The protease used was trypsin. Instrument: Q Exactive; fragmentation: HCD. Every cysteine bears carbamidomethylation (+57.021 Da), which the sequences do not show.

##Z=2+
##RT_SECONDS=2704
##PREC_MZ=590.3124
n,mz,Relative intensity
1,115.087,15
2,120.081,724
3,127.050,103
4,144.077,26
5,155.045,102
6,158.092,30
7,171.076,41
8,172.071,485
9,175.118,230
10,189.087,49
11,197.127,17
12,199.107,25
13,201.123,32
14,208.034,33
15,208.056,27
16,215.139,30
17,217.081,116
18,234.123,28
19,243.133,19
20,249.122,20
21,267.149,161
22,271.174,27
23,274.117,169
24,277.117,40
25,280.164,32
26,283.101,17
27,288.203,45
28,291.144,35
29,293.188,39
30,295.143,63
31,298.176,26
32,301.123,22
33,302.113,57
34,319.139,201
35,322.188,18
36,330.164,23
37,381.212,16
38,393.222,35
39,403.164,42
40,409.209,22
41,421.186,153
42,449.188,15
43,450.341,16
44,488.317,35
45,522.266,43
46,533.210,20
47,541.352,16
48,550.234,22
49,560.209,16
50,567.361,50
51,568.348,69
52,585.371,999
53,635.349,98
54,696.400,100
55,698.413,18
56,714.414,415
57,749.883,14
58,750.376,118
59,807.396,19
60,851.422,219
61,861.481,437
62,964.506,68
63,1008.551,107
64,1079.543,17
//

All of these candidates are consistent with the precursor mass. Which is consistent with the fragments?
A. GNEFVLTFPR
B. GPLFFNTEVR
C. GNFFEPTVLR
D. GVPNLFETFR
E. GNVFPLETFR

The answer is GNFFEPTVLR, option C. Matched b and y ions stand at 3 for A, 1 for B, 10 for C, 2 for D and 4 for E.

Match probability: 99%
What each peak is: 120.081 (imm F), 144.077 (a2), 155.045 (b2-NH3), 158.092 (y1-NH3), 172.071 (b2), 175.118 (y1), 199.107 (int PT), 201.123 (int TV), 249.122 (int FE-CO), 267.149 (int FF-CO), 271.174 (y2-NH3), 277.117 (int FE), 280.164 (int PTV-H2O), 288.203 (y2), 291.144 (a3), 293.188 (y5++), 295.143 (int FF), 298.176 (int PTV), 302.113 (b3-NH3), 319.139 (b3), 488.317 (y4), 567.361 (y5-H2O), 568.348 (y5-NH3), 585.371 (y5), 696.400 (y6-H2O), 714.414 (y6), 861.481 (y7), 1008.551 (y8)